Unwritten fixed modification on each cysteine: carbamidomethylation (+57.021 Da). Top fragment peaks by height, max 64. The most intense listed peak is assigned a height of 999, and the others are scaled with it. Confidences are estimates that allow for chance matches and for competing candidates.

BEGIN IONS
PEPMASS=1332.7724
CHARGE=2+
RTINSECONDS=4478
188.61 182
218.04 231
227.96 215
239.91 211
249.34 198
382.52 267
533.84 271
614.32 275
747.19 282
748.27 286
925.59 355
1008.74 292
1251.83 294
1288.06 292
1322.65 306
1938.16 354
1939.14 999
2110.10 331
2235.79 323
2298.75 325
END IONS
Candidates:
1. VLSQEGIPTNVTLIFQPLQALLAAK 60%
Neutral mass: 2663.530 Da
Ions assigned: 1938.16 is y18 | 614.32 is b6

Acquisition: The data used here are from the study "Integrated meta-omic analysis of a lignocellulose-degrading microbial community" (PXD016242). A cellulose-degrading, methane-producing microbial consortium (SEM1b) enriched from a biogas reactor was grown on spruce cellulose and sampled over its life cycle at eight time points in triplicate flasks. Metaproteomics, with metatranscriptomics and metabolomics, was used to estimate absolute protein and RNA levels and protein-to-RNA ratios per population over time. Sample conditions: organism: SEM1b microbial consortium (Ruminiclostridium thermocellum, Coprothermobacter proteolyticus, Methanothermobacter thermautotrophicus and others); material: cells from culture; medium: spruce cellulose medium; time: 13 h. The digest was prepared with trypsin. These are HCD spectra acquired on Q Exactive.